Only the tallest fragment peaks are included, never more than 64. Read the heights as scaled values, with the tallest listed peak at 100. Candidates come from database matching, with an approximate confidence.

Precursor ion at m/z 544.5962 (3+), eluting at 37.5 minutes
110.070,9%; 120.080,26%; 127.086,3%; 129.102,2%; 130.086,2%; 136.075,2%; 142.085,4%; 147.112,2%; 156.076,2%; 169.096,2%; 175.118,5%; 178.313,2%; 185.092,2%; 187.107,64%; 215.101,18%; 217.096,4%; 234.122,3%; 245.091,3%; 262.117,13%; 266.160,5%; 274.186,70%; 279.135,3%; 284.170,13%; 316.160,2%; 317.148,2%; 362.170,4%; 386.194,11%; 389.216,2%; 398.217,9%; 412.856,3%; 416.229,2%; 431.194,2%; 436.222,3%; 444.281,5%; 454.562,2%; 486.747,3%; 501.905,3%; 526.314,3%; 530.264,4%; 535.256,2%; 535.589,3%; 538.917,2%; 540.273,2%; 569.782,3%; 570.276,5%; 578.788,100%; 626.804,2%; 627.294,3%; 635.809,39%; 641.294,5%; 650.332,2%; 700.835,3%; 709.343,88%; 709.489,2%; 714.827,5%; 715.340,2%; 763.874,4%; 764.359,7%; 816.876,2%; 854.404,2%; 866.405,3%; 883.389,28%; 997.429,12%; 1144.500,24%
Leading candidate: DVFNPSTPNRDDVR (99%)
Calculated monoisotopic mass: 1630.7699 Da
Precursor error: -1.9 ppm
Matched intensity: 69%
Bond coverage: 9 of 13
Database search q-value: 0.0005
Measured neutral mass: 1630.767 Da
Order not fixed by the main ion series: D1-V2, P8-D11
Matched peaks: 120.080 -> immonium F, 175.118 -> y1+, 185.092 -> internal-PS, 187.107 -> a2+, 215.101 -> b2+, 234.122 -> internal-FN-CO, 262.117 -> internal-FN, 274.186 -> y2+, 362.170 -> b3+, 389.216 -> y3+, 436.222 -> y7++, 486.747 -> y8++, 530.264 -> y9++, 538.917 -> precursor-NH3+++, 569.782 -> y10-H2O++, 570.276 -> y10-NH3++, 578.788 -> y10++, 626.804 -> y11-H2O++, 627.294 -> y11-NH3++, 635.809 -> y11++, 700.835 -> y12-NH3++, 709.343 -> y12++, 854.404 -> y7-NH3+

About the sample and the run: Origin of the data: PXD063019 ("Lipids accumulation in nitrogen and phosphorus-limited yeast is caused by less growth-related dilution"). Organisms in this study: Yarrowia lipolytica and Rhodotorula toruloides. Sample details: strain: IFO0880; material: cells; method: label-free data-dependent acquisition, Orbitrap Fusion Lumos. Proteins were proteolysed with trypsin. The data were collected using HCD fragmentation.